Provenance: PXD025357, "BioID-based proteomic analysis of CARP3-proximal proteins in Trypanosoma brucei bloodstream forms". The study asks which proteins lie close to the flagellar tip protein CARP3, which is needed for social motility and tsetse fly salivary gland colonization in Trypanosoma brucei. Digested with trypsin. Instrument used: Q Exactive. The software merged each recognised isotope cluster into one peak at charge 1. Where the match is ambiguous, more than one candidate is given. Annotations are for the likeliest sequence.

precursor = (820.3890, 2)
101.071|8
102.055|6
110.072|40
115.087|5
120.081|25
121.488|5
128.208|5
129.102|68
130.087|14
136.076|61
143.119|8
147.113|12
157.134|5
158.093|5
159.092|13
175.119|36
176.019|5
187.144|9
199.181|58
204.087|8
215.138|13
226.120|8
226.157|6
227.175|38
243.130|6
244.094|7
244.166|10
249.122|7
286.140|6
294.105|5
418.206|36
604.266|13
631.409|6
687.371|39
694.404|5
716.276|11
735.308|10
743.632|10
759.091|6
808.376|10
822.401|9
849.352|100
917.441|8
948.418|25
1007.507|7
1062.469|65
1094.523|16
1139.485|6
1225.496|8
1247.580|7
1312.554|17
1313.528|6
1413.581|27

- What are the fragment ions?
  175.119 [y1 +R], 418.206 [y3 +NE], 604.266 [y5 +AD], 735.308 [y6 +M], 849.352 [y7 +N], 948.418 [y8 +V], 1062.469 [y9 +N], 1312.554 [y11 +SY], 227.175 [b2 +LL], 158.093 [y1-NH3], 199.181 [a2], 187.144 [int(LT-CO)], 215.138 [int(LT)], 244.094 [int(NE)], 102.055 [imm(E)], 136.076 [imm(Y)]

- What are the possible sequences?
  LLTSYNVNMADNER - firm, 99%

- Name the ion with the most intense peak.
  The ion at m/z 849.352 is y7, corresponding to the last 7 residues (NMADNER), charge 1+.

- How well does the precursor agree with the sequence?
  m/z calculated: 820.3909. Resulting error: -2.3 ppm.

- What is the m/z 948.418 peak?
  The peak at m/z 948.418 is the ion y8, which here means the last 8 residues (VNMADNER), charge 1+.